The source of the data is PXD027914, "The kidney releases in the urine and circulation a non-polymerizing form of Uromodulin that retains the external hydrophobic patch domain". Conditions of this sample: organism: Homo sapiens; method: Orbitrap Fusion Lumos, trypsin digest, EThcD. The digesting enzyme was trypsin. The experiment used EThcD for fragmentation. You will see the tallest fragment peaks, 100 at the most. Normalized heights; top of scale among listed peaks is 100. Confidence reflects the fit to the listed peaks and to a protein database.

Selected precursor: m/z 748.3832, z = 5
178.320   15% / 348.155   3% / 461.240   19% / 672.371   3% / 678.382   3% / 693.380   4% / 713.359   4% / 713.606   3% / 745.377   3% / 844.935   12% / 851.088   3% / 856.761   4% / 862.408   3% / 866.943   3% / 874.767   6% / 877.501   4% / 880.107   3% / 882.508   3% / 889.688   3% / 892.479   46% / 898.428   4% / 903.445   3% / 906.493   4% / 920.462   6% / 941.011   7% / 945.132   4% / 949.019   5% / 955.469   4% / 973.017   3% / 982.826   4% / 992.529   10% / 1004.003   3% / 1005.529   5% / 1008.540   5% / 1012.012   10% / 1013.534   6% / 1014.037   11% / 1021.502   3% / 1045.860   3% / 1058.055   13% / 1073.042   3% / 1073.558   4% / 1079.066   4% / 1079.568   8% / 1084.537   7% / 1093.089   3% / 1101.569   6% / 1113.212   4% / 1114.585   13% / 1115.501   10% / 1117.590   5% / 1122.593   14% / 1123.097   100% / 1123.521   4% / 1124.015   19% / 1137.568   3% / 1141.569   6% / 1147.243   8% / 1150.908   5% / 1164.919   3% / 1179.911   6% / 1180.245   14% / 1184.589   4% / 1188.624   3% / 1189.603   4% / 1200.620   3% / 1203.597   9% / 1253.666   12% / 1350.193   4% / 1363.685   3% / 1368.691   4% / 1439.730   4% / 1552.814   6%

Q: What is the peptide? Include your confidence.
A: LADYVVDIGPGAGVHGGHIVAEGTPAEVMAHPDSLTGK - 0.90

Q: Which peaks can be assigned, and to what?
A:
- 955.469: y19^2
- 1012.012: y20^2
- 1137.568: y23^2
- 880.107: y27^3
- 862.408: z17^2
- 1004.003: z20^2
- 851.088: z26^3
- 874.767: z27^3
- 945.132: z30^3
- 982.826: z31^3
- 1141.569: z35^3
- 1179.911: z36^3
- 678.382: c6
- 906.493: c8
- 1117.590: c11
- 1188.624: c12
- 866.943: c18^2
- 973.017: c20^2
- 1008.540: c21^2
- 1101.569: c23^2
- 1200.620: c25^2
- 1350.193: c28^2
- 1045.860: c32^3
- 1113.212: c34^3
- 1150.908: c35^3
- 1184.589: c36^3
- 1203.597: c37^3
- 1180.245: z36^3+i